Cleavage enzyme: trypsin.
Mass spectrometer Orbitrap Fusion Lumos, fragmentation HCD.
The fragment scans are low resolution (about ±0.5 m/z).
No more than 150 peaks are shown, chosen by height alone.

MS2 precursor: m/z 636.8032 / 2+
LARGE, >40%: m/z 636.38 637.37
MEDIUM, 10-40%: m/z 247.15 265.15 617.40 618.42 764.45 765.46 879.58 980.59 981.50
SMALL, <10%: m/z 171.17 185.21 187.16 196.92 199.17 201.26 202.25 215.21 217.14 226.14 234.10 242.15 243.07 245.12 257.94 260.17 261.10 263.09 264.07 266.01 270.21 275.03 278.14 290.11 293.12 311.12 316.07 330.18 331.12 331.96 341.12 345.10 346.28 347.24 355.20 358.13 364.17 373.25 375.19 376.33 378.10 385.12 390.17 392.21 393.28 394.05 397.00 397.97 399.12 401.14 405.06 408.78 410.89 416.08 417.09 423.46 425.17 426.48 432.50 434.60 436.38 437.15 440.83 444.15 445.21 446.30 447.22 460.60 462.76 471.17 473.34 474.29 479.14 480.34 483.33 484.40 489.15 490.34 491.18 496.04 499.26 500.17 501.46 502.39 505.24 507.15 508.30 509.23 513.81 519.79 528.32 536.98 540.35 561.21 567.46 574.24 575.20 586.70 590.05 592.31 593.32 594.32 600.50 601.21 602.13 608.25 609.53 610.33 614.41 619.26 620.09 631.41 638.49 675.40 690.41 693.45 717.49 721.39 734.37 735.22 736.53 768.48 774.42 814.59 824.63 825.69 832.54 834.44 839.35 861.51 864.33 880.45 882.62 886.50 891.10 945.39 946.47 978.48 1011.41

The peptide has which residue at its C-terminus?
Lysine (K)

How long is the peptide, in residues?
It contains 10 residues.

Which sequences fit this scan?
EYTDFDEIIK (99%)

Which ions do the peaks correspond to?
m/z 260.17: y2
m/z 373.25: y3
m/z 502.39: y4
m/z 617.40: y5
m/z 764.45: y6
m/z 879.58: y7
m/z 980.59: y8
m/z 293.12: b2
m/z 265.15: a2
m/z 765.46: y6 isotope
m/z 880.45: y7 isotope
m/z 981.50: y8 isotope

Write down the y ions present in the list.
y2, y3, y4, y5, y6, y7 and y8.

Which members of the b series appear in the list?
b2.

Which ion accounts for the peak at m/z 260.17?
m/z 260.17 is identified as y2, representing the last 2 residues (IK), charge 1+.

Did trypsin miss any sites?
Zero.